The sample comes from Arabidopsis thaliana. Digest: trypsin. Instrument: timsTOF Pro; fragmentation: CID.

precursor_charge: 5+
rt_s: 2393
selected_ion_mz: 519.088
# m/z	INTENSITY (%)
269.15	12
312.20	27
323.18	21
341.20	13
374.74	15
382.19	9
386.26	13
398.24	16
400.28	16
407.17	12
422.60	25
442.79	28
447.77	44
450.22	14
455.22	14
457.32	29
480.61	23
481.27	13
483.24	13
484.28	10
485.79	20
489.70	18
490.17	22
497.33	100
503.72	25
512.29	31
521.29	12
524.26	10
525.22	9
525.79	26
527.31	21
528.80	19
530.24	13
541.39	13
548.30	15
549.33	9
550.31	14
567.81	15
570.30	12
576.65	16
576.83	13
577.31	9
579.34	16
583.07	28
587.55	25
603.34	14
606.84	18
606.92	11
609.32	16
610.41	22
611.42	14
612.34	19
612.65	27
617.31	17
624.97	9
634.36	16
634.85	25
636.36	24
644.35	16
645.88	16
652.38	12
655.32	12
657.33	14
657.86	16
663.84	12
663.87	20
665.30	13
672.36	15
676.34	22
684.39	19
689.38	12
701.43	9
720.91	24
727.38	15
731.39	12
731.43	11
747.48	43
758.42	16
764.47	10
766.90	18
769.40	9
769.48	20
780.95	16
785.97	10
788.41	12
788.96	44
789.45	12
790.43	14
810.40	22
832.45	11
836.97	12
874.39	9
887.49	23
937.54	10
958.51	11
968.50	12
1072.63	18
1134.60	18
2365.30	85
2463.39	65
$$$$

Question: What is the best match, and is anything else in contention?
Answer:
  GAVYREPNKPLTIEEFHIPRPK, probability 99%

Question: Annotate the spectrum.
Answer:
y3: 400.28
y7^2+: 447.77
b13^3+: 480.61
y4: 497.33
y8^2+: 512.29
y9-18^2+: 567.81
y9^2+: 576.83
y5: 610.41
b12^2+: 663.87
b6: 676.34
b19^3+: 731.39
y12-18^2+: 731.43
y6: 747.48
y13^2+: 788.96
y9-18: 1134.60
y20: 2463.39

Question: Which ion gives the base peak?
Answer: The ion y4 accounts for m/z 497.33: the last 4 residues (PRPK), charge 1+.

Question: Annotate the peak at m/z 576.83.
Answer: m/z 576.83 is due to y9^2+, that is, the last 9 residues (EEFHIPRPK), charge 2+.